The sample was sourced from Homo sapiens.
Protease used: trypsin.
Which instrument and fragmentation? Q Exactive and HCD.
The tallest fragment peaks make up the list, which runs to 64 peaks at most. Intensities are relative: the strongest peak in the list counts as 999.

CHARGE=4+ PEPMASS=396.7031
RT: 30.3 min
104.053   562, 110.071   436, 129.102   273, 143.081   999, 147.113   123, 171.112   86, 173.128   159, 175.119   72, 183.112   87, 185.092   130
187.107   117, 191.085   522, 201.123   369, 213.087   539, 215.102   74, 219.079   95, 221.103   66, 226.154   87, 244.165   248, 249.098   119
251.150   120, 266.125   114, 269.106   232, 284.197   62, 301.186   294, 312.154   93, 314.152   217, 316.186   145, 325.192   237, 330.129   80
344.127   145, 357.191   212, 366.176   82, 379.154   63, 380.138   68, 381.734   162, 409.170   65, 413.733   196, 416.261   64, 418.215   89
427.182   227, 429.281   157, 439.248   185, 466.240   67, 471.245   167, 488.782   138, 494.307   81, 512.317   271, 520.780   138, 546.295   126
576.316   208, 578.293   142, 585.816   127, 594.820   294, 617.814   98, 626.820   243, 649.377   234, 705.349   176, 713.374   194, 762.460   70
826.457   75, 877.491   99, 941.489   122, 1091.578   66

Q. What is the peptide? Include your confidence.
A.
* ISMPDVDLHM[Oxidation]KGPK 99%

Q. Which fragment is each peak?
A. 104.053 Imm-M; 110.071 Imm-H; 201.123 b2; 301.186 y3; 594.820 y11-CH4SO++; 129.102 y1-H2O; 512.317 y5-CH4SO; 244.165 y2; 626.820 y11++; 325.192 y6-CH4SO++; 649.377 y6-CH4SO; 427.182 int. PDVD; 314.152 b3-H2O; 357.191 y6++; 576.316 y5; 413.733 y7++; 713.374 y6; 439.248 y8-CH4SO++; 471.245 y8++; 381.734 y7-CH4SO++; 173.128 a2; 429.281 y4; 344.127 int. MPD; 578.293 y10++; 488.782 y9-CH4SO++; 520.780 y9++; 546.295 y10-CH4SO++; 147.113 y1; 941.489 y8; 877.491 y8-CH4SO; 617.814 y11-H2O++; 312.154 int. PDV; 418.215 y11+++; 183.112 b2-H2O; 226.154 y2-H2O; 366.176 int. DLH; 330.129 int. DVD; 826.457 y7; 762.460 y7-CH4SO; 1091.578 y10-CH4SO